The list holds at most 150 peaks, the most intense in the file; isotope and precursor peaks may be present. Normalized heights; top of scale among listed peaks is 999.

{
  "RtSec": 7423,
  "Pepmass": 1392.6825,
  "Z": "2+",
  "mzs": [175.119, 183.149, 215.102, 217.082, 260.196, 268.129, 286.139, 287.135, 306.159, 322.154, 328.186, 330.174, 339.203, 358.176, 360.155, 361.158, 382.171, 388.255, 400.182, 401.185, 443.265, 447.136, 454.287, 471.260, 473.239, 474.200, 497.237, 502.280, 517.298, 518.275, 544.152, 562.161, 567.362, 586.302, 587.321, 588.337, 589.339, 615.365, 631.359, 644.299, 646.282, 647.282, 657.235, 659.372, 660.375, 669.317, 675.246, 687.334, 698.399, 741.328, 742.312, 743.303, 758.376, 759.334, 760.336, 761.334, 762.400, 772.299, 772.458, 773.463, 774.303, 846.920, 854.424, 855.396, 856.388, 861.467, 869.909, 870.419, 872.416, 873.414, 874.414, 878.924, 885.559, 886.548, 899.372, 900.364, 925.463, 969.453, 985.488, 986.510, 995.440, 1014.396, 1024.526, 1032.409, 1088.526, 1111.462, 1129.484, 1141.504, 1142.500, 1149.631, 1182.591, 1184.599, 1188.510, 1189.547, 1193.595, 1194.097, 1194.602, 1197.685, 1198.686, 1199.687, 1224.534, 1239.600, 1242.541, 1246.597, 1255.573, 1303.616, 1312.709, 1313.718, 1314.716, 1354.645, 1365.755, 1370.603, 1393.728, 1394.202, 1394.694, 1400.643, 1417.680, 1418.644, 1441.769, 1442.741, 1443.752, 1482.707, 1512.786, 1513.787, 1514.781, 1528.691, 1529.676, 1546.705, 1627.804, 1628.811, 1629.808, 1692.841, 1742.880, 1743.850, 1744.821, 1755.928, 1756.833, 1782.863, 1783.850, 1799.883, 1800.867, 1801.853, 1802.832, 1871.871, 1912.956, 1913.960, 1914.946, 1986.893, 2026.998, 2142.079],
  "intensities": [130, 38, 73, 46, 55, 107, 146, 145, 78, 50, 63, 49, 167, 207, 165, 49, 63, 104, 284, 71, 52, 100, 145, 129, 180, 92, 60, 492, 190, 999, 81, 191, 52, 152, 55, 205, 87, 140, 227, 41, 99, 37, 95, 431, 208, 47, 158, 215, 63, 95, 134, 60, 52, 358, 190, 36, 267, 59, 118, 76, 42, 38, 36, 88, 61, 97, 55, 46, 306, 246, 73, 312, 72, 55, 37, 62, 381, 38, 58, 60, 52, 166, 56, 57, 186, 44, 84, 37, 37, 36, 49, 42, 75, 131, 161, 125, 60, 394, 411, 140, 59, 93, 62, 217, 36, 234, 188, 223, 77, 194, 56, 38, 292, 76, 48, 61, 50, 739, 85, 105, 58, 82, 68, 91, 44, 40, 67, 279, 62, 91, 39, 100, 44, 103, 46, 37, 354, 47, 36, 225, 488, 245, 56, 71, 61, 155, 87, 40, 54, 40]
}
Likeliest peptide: (ac)-ATANPFDLLGDDAEDPSQLIAAEQLK
Confidence: 0.99
Chemical formula: C121H190N30O45 | Precursor mass error: +0.1 ppm | Bonds covered: 19 of 25 | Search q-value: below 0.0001 | Stretches of unproven order: A1-T2, G10-D11, P16-L19, L25-K26
Assignments: 215.10 b2; 260.20 y2; 268.13 b3-H2O; 286.14 b3; 287.14 TAN internal; 360.16 PFD internal; 361.16 PFD internal iso1; 382.17 b4-H2O; 388.26 y3; 400.18 b4; 401.19 b4 iso1; 473.24 PFDL internal; 474.20 NPFD internal; 497.24 b5; 517.30 y4; 588.34 y5; 589.34 y5 iso1; 644.30 b6; 659.37 y6; 660.38 y6 iso1; 741.33 b7-H2O; 742.31 b7-NH3; 759.33 b7; 760.34 b7 iso1; 761.33 b7 iso2; 772.46 y7; 773.46 y7 iso1; 855.40 b8-NH3; 872.42 b8; 873.41 b8 iso1; 874.41 b8 iso2; 985.49 b9; 1197.69 y11; 1198.69 y11 iso1; 1199.69 y11 iso2; 1312.71 y12; 1313.72 y12 iso1; 1314.72 y12 iso2; 1441.77 y13; 1512.79 y14; 1513.79 y14 iso1; 1514.78 y14 iso2; 1627.80 y15; 1628.81 y15 iso1; 1629.81 y15 iso2; 1799.88 y17; 1912.96 y18

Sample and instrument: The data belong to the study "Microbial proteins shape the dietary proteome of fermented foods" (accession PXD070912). Sample details: material: tempeh; extract: SDS lysate, S-Trap tryptic peptides. The proteins underwent trypsin digestion. MS2 spectra: HCD, acquired on Orbitrap Exploris 480.